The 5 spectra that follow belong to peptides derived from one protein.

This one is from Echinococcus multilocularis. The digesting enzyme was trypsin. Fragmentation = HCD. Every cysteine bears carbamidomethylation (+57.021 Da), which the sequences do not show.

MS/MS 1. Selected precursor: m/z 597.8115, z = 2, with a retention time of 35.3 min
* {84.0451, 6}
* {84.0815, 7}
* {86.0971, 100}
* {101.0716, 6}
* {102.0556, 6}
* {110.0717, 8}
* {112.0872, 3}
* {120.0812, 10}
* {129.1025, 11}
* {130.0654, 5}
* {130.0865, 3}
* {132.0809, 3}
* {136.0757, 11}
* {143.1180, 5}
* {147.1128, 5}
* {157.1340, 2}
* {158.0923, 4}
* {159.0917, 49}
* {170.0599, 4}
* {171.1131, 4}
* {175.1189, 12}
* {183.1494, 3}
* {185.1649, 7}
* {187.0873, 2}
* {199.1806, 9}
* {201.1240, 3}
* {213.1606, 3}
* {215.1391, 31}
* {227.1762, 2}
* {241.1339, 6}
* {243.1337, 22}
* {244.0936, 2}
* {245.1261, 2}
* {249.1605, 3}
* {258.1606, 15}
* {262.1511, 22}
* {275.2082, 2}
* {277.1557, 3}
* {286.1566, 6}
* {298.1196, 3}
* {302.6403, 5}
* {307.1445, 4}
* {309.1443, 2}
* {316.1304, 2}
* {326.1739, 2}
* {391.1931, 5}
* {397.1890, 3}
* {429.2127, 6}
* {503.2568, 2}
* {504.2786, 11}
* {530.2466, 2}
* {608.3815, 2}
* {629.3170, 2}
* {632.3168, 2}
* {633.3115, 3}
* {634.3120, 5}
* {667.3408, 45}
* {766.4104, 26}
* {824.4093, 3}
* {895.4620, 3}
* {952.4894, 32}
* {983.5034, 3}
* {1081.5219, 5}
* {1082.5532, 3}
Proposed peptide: IEWVYLESR 0.99
Peak identities: 86.0971 = imm L/I, 159.0917 = imm W, 667.3408 = y(5), 952.4894 = y(7), 215.1391 = a(2), 766.4104 = y(6), 243.1337 = b(2), 262.1511 = y(2), 258.1606 = WV-CO internal, 175.1189 = y(1), 504.2786 = y(4), 136.0757 = imm Y, 84.0451 = imm E-H2O, 286.1566 = WV internal, 102.0556 = imm E, 429.2127 = b(3), 1081.5219 = y(8), 391.1931 = y(3), 158.0923 = y(1)-NH3, 112.0872 = imm R-NH3, 249.1605 = YL-CO internal, 277.1557 = YL internal, 298.1196 = EW-H2O internal, 245.1261 = y(2)-NH3, 316.1304 = EW internal

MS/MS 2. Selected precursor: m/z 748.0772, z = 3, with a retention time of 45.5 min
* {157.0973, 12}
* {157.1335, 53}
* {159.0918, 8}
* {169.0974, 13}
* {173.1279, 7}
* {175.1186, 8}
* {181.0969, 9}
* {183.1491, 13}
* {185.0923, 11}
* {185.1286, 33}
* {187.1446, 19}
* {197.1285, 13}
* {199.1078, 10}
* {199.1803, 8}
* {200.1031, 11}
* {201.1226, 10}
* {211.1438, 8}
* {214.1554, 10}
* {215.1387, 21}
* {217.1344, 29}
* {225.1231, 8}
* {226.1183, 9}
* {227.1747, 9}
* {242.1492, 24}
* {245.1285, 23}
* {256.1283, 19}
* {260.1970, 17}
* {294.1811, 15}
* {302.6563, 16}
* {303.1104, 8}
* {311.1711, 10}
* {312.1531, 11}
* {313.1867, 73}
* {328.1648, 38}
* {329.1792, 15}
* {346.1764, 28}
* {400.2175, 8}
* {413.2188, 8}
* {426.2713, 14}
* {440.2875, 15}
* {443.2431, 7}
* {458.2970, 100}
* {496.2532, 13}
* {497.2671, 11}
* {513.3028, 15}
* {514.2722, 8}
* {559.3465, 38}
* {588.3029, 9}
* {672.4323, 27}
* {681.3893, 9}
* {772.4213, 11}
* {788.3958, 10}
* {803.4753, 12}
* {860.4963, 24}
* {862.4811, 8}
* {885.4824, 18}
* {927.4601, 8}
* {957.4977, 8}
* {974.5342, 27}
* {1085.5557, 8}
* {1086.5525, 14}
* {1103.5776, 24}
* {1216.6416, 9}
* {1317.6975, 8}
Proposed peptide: AIQLSPAPFTIENGMLTPTLK 0.99
Peak identities: 458.2970 = y(4), 313.1867 = b(3), 157.1335 = a(2), 328.1648 = PFT-H2O internal, 559.3465 = y(5), 185.1286 = b(2), 217.1344 = PF-CO internal, 346.1764 = PFT internal, 974.5342 = y(9), 672.4323 = y(6), 242.1492 = IQ internal, 1103.5776 = y(10), 860.4963 = y(8), 245.1285 = PF internal, 215.1387 = TI internal, 187.1446 = TI-CO internal, 256.1283 = SPA internal, 260.1970 = y(2), 440.2875 = y(4)-H2O, 513.3028 = b(5), 329.1792 = QLS internal, 426.2713 = b(4), 1086.5525 = y(10)-NH3, 197.1285 = TI-H2O internal, 169.0974 = PA internal, 803.4753 = y(7), 157.0973 = SP-CO internal, 185.0923 = SP internal, 772.4213 = y(14)-H2O++, 214.1554 = IQ-CO internal, 311.1711 = QLS-H2O internal, 199.1078 = TP internal, 201.1226 = LS internal, 681.3893 = b(7), 588.3029 = PFTIE internal, 181.0969 = TP-H2O internal, 1085.5557 = y(10)-H2O, 303.1104 = NGM internal, 413.2188 = PAPF internal, 1317.6975 = y(12), 957.4977 = y(9)-NH3, 173.1279 = LS-CO internal

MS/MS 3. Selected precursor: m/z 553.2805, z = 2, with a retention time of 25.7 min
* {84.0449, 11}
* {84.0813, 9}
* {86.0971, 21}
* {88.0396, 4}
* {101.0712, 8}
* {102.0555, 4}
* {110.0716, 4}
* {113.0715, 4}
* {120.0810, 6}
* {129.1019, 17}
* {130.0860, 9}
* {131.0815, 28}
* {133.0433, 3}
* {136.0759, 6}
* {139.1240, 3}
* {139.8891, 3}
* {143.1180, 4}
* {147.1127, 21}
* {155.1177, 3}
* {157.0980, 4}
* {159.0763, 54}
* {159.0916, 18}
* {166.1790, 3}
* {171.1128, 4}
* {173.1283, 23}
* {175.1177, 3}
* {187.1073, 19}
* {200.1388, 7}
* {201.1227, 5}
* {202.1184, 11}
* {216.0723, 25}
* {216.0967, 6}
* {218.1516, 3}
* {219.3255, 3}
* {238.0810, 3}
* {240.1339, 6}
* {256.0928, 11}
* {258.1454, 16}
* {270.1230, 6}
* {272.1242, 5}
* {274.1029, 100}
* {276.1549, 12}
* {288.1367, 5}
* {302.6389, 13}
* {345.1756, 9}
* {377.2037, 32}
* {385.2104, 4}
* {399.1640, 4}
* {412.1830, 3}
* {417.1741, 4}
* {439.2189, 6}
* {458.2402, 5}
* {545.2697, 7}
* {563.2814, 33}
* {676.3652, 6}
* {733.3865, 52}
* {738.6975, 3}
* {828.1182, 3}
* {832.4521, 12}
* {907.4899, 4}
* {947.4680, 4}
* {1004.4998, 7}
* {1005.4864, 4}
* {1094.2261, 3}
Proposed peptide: TGDVGIWTEK 0.99
Peak identities: 274.1029 = b(3), 159.0763 = b(2), 733.3865 = y(6), 563.2814 = y(4), 377.2037 = y(3), 131.0815 = a(2), 86.0971 = imm L/I, 147.1127 = y(1), 159.0916 = imm W, 129.1019 = y(1)-H2O, 258.1454 = y(2)-H2O, 276.1549 = y(2), 832.4521 = y(7), 84.0449 = imm E-H2O, 256.0928 = b(3)-H2O, 84.0813 = imm K-NH3, 130.0860 = y(1)-NH3, 545.2697 = y(4)-H2O, 1004.4998 = y(9), 676.3652 = y(5), 272.1242 = GDV internal, 458.2402 = GIWT internal, 88.0396 = imm D, 102.0555 = imm E, 399.1640 = WTE-H2O internal, 157.0980 = VG internal, 385.2104 = DVGI internal, 171.1128 = GI internal, 143.1180 = GI-CO internal, 417.1741 = WTE internal, 412.1830 = b(5)-H2O

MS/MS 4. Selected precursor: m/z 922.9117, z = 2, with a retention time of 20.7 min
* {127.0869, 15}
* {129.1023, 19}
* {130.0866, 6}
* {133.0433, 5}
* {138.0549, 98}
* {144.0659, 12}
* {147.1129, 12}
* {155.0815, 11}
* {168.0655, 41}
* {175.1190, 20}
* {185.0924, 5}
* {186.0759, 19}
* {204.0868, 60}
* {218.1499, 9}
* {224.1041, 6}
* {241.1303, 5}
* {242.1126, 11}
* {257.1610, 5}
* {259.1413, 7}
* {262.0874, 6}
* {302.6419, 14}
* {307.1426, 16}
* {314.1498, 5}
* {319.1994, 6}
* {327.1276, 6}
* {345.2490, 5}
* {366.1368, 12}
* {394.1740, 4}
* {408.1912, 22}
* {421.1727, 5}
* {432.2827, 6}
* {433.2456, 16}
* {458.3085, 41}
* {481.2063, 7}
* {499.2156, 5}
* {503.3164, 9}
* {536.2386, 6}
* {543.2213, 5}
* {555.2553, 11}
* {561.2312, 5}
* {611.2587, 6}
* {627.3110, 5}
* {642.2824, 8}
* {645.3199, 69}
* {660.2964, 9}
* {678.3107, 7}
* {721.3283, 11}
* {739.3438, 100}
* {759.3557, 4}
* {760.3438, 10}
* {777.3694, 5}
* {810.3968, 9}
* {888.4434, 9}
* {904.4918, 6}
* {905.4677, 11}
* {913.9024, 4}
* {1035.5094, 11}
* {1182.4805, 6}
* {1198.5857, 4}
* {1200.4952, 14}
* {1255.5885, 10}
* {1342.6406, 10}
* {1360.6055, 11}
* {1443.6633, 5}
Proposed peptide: GPSCTSGYFKDPDNTAK 0.99
Peak identities: 645.3199 = y(6), 129.1023 = y(1)-H2O, 433.2456 = y(4), 127.0869 = a(2), 1200.4952 = b(11), 147.1129 = y(1), 155.0815 = b(2), 242.1126 = b(3), 1035.5094 = y(9), 1255.5885 = y(11), 760.3438 = y(7), 1342.6406 = y(12), 218.1499 = y(2), 888.4434 = y(8), 1182.4805 = b(11)-H2O, 224.1041 = b(3)-H2O, 130.0866 = y(1)-NH3, 327.1276 = PDN internal, 319.1994 = y(3), 133.0433 = imm C(cam), 627.3110 = y(6)-H2O, 1443.6633 = y(13), 499.2156 = PDNTA internal, 1198.5857 = y(10), 913.9024 = p-H2O++

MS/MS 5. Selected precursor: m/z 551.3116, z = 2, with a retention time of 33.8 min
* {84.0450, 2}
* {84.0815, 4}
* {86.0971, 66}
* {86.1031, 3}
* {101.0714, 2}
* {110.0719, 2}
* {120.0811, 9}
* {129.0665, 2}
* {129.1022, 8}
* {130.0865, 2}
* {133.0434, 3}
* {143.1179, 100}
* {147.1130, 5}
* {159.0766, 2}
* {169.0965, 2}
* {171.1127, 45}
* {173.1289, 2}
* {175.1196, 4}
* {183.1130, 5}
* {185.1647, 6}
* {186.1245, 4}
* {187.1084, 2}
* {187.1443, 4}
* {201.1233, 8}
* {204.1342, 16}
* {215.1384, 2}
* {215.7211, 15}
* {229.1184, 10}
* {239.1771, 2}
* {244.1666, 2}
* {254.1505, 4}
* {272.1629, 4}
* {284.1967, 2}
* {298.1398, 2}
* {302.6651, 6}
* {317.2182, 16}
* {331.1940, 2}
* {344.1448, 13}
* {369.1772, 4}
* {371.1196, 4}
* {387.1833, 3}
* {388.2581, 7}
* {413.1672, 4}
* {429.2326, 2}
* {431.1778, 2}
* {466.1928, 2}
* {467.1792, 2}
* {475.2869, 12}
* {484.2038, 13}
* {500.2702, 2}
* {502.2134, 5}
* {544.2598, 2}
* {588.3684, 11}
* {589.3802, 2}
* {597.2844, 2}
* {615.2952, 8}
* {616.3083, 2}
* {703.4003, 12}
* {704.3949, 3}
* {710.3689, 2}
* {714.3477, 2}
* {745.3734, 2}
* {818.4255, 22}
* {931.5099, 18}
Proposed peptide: AVLDDLSALGK 0.99
Peak identities: 143.1179 = a(2), 86.0971 = imm L/I, 171.1127 = b(2), 818.4255 = y(8), 931.5099 = y(9), 317.2182 = y(3), 204.1342 = y(2), 344.1448 = LDD internal, 703.4003 = y(7), 475.2869 = y(5), 588.3684 = y(6), 229.1184 = LD internal, 201.1233 = LS internal, 129.1022 = y(1)-H2O, 388.2581 = y(4), 183.1130 = LS-H2O internal, 147.1130 = y(1), 84.0815 = imm K-NH3, 186.1245 = y(2)-H2O, 254.1505 = LSA-H2O internal, 272.1629 = LSA internal, 130.0865 = y(1)-NH3, 431.1778 = DDLS internal, 187.1084 = y(2)-NH3, 159.0766 = SA internal, 173.1289 = LS-CO internal, 284.1967 = b(3)

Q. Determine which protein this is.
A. long-chain-fatty-acid--CoA ligase (EmuJ_000078800, A0A087VXW2).

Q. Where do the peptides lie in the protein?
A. GPSCTSGYFKDPDNTAK (515-531), TGDVGIWTEK (541-550), IEWVYLESR (576-584), AVLDDLSALGK (688-698), AIQLSPAPFTIENGMLTPTLK (710-730).

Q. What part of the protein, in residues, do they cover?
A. 68 out of 754 residues (9%).